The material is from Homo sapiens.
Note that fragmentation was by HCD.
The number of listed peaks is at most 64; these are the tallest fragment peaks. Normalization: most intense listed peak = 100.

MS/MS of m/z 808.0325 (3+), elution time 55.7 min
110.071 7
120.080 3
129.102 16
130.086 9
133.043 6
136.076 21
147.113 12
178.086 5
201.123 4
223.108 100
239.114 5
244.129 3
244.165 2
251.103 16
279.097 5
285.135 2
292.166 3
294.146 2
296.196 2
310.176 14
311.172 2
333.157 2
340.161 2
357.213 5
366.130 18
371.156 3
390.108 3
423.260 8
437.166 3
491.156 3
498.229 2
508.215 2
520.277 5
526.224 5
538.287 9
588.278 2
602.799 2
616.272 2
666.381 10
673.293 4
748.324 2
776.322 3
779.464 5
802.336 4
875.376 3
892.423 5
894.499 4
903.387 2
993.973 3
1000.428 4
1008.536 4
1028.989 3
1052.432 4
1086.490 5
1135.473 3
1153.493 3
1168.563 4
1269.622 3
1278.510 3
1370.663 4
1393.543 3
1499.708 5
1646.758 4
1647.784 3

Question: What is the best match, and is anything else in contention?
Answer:
- SYDATTHFETTC(cam)NDIKDIYK 99%

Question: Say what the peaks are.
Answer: 110.071 imm(H), 120.080 imm(F), 129.102 y1-18, 130.086 y1-17, 133.043 imm(C(cam)), 136.076 imm(Y), 147.113 y1, 223.108 a2, 239.114 internal TH, 244.129 internal KD, 251.103 b2, 279.097 internal YD, 285.135 internal HF, 292.166 y2-18, 310.176 y2, 340.161 internal TTH, 357.213 internal DIK, 366.130 b3, 390.108 internal C(cam)ND, 423.260 y3, 437.166 b4, 491.156 internal TC(cam)ND, 520.277 y4-18, 538.287 y4, 666.381 y5, 748.324 a7, 776.322 b7, 779.464 y6, 892.423 y14^2, 894.499 y7, 1000.428 b17^2, 1008.536 y8, 1028.989 y17^2, 1052.432 b9, 1086.490 y18^2, 1135.473 b10-18, 1153.493 b10, 1168.563 y9, 1269.622 y10, 1370.663 y11, 1499.708 y12, 1646.758 y13